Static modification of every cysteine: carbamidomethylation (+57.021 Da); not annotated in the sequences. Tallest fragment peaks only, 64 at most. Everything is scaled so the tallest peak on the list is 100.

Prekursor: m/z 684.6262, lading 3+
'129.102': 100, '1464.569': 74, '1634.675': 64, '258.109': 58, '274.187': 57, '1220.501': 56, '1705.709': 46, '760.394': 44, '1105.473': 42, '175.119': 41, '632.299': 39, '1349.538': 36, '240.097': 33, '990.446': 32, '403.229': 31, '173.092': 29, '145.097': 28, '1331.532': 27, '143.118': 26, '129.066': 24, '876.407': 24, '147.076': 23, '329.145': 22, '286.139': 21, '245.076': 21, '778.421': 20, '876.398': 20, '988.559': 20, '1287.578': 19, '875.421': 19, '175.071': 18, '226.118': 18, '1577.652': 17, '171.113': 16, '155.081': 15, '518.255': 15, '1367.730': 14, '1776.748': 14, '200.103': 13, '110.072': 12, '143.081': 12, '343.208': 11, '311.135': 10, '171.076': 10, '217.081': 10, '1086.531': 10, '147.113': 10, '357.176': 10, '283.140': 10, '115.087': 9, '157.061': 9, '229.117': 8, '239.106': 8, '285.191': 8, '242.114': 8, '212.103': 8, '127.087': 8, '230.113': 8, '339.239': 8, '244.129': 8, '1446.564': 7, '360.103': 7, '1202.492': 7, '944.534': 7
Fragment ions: {"115.087": "int AA-CO", "129.066": "int AG", "143.081": "int AA", "143.118": "int GL-CO", "145.097": "int TA-CO", "147.076": "a2", "155.081": "int TA-H2O", "157.061": "b2-H2O", "171.113": "int GL", "173.092": "int TA", "175.071": "b2", "175.119": "y1", "200.103": "int AAG", "217.081": "int DE-CO", "229.117": "int LD", "244.129": "int DK", "245.076": "int DE", "258.109": "b3-H2O", "274.187": "y2", "286.139": "int GLD", "329.145": "b4-H2O", "357.176": "int AGLD", "360.103": "int DED", "403.229": "y3", "518.255": "y4", "632.299": "y5", "760.394": "y6", "875.421": "y7", "990.446": "y8", "1105.473": "y9", "1202.492": "y10-H2O", "1220.501": "y10", "1331.532": "y11-H2O", "1349.538": "y11", "1446.564": "y12-H2O", "1464.569": "y12", "1577.652": "y13", "1634.675": "y14", "1705.709": "y15", "1776.748": "y16"}
Ranked matches:
* SSTAAGLDEDDDDKNDEVR (99%)
Elemental formula: C79H126N24O40; Protein match: 5'-3' exoribonuclease 2 homolog (SFRICE_001697, A0A2H1WES3); Species: Spodoptera frugiperda; Precursor neutral mass: 2050.857 Da; Order not shown by the fragments: none

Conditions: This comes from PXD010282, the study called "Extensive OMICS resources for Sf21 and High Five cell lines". The study's record names Spodoptera frugiperda and Trichoplusia ni. Experimental condition: strain: Sf21; material: cells; extract: tryptic peptides, high pH reversed-phase prefractionated; method: MaxQuant Andromeda peak list, HCD FTMS. The peptides come from proteins digested with trypsin. Multiply charged fragments may be listed at their singly charged m/z, since the data were charge-deconvoluted.